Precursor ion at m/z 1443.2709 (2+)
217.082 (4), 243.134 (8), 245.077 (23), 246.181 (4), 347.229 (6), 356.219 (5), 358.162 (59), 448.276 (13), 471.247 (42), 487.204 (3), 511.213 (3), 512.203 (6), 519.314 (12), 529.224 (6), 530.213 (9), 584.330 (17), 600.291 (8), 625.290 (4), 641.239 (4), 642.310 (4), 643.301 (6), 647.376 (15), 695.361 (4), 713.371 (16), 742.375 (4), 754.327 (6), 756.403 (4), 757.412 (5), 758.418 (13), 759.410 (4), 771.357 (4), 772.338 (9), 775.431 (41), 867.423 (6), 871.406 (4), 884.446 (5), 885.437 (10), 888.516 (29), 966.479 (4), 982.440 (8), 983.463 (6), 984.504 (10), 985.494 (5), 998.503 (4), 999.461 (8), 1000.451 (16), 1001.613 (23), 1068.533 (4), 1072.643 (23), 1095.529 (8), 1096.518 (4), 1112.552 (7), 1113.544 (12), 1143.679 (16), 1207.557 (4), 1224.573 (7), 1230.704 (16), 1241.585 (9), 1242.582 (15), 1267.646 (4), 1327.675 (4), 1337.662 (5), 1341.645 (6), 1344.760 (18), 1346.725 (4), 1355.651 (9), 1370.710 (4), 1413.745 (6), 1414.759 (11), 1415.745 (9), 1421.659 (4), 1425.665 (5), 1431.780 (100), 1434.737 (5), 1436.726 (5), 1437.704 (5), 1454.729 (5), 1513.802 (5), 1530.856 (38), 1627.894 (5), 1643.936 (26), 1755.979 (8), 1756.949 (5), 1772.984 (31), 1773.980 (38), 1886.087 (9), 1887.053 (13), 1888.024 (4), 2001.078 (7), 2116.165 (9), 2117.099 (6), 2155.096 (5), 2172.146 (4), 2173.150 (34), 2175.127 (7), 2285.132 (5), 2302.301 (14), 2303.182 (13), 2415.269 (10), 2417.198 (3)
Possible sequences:
- DELILEGN[Deamidated]DIELVSNSAALIQQATTVK: highly likely
Theoretical neutral mass: 2884.4917 Da; Mass error: +12.3 ppm; Intensity explained: 75%; Protein: Large ribosomal subunit protein uL6 (RPL9, P32969); Residues: 142-168; Order taken from the database: D1-E2, G7-N8, V26-K27
Identified fragments: a2 at 217.082; internal-EL at 243.134; b2 at 245.077; y2 at 246.181; y3 at 347.229; internal-ELI at 356.219; b3 at 358.162; y4 at 448.276; b4 at 471.247; y5 at 519.314; b5 at 584.330; y6 at 647.376; b6-H2O at 695.361; b6 at 713.371; y7-H2O at 757.412; y7-NH3 at 758.418; y7 at 775.431; b8-H2O at 867.423; b8 at 885.437; y8 at 888.516; b9-H2O at 982.440; b9 at 1000.451; y9 at 1001.613; y10 at 1072.643; b10-H2O at 1095.529; b10-NH3 at 1096.518; b10 at 1113.544; y11 at 1143.679; b11-H2O at 1224.573; y12 at 1230.704; b11 at 1242.582; b12-H2O at 1337.662; y13 at 1344.760; b12 at 1355.651; y14-NH3 at 1414.759; y14 at 1431.780; precursor-NH3++ at 1434.737; b13-H2O at 1436.726; b13-NH3 at 1437.704; b13 at 1454.729; y15-NH3 at 1513.802; y15 at 1530.856; y16 at 1643.936; y17-NH3 at 1755.979; y17 at 1772.984; y17 isotope at 1773.980; y18 at 1886.087; y19 at 2001.078; y21-H2O at 2155.096; y21 at 2173.150; y22-NH3 at 2285.132; y23 at 2415.269

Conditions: Species: Homo sapiens. Experimental condition: material: anti-Flag immunoprecipitate from whole-cell lysate; extract: Flag affinity pull-down, SDS-PAGE gel bands. The sample was digested using trypsin. Instrument: Q Exactive HF; fragmentation: HCD.